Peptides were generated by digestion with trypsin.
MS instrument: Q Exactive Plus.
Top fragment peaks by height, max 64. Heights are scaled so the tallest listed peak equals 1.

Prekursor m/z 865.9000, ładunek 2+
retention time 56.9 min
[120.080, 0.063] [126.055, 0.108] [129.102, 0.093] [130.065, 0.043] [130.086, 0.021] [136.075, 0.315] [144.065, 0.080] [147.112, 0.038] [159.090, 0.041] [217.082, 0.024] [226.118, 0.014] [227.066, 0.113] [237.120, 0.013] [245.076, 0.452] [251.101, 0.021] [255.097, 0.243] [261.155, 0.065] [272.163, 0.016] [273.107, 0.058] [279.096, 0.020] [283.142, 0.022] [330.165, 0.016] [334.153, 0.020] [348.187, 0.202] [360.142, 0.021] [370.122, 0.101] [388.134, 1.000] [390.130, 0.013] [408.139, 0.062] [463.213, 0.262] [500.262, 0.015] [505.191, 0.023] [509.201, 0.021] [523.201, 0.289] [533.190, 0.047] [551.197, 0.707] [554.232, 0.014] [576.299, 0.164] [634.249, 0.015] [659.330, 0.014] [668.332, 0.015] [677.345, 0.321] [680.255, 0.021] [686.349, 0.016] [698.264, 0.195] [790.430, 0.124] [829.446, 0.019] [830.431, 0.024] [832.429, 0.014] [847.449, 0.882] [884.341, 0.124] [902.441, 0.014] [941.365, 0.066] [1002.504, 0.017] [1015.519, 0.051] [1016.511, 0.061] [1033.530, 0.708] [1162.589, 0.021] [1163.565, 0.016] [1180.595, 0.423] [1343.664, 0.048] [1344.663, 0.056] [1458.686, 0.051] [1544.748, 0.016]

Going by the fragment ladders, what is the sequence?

At charge 2+, a precursor m/z of 865.9000 gives a neutral mass of 1729.785 Da.

From the C-terminus, the y series, with water plus one proton (19.018) as its origin:
y1 147.112: +128.094 = K
y2 261.155: +114.043 = N
y3 348.187: +87.032 = S
y4 463.213: +115.026 = D
y5 576.299: +113.086 = L/I
y6 677.345: +101.046 = T
y7 790.430: +113.085 = L/I
y8 847.449: +57.019 = G
y9 1033.530: +186.081 = W
y10 1180.595: +147.065 = F
y11 1343.664: +163.069 = Y
y12 1458.686: +115.022 = D
Delta mass, final y ion to intact peptide (MH+): 272.11 = a stretch that the mass alone does not identify

b series | from N-terminus | start H+ (1.007):
b1 144.065: +143.058 = T with the terminal +42.01
b2 273.107: +129.042 = E
b3 388.134: +115.027 = D
b4 551.197: +163.063 = Y
b5 698.264: +147.067 = F
b6 884.341: +186.077 = W
b7 941.365: +57.024 = G

(ac)-TEDYFWGLTLDSNK, calculated mass 1729.784 Da, is the peptide that was matched. Note that the steps do not separate L from I.

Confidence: secure, 99%
Peak annotations: 388.134: b3; 847.449: y8; 1033.530: y9; 551.197: b4; 245.076: internal ED; 1180.595: y10; 677.345: y6; 136.075: imm(Y); 523.201: a4; 463.213: y4; 255.097: b2-H2O; 348.187: y3; 698.264: b5; 576.299: y5; 884.341: b6; 790.430: y7; 227.066: internal ED-H2O; 370.122: b3-H2O; 129.102: y1-H2O; 144.065: b1; 941.365: b7; 261.155: y2; 120.080: imm(F); 408.139: internal EDY; 1016.511: y9-NH3; 273.107: b2; 1344.663: y11 13C; 1015.519: y9-H2O; 1458.686: y12; 1343.664: y11; 533.190: b4-H2O; 159.090: imm(W); 147.112: y1; 217.082: internal ED-CO; 830.431: y8-NH3; 360.142: a3; 251.101: internal DY-CO; 1162.589: y10-H2O; 680.255: b5-H2O; 130.086: y1-NH3; 334.153: internal FW; 279.096: internal DY; 829.446: y8-H2O; 1163.565: y10-NH3; 330.165: internal TLD; 659.330: y6-H2O; 390.130: internal EDY-H2O